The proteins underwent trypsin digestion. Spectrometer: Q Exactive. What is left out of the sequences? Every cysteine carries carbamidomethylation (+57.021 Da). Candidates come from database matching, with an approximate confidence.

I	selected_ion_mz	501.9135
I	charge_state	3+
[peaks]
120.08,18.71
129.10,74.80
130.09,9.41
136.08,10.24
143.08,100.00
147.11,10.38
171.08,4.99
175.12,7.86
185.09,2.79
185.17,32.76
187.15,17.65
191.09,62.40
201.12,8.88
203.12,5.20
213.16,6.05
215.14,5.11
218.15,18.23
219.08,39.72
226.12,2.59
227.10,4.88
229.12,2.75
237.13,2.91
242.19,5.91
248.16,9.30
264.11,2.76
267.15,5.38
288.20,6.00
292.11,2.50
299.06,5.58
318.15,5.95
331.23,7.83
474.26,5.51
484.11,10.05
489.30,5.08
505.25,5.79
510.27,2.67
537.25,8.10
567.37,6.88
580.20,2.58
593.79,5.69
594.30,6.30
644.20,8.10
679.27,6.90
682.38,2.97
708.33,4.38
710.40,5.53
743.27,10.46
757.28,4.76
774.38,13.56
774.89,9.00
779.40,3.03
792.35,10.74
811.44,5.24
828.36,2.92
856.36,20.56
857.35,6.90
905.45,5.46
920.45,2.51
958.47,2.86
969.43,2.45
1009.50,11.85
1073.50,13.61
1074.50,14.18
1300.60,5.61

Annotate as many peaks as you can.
{"a2": 191.09, "y2-NH3": 201.12, "y2": 218.15, "b2": 219.08, "b3": 318.15, "y3": 331.23, "y9-CH4SO++": 505.25, "y9++": 537.25, "y5": 567.37, "y10++": 593.79, "y10++ M+1": 594.30, "y6": 682.38, "y7": 811.44, "y8": 958.47, "y9-CH4SO": 1009.50, "y9": 1073.50, "y9 M+1": 1074.50}

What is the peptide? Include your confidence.
SMVIDM(ox)EDHVLKA 0.99

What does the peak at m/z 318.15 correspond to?
m/z 318.15 is identified as b3, representing the first 3 residues (SMV), charge 1+.

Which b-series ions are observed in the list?
b2 and b3.

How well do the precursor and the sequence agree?
Calc. m/z 501.9109, error +5.2 ppm.

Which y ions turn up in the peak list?
y2, y3, y5, y6, y7, y8, y9 and y10.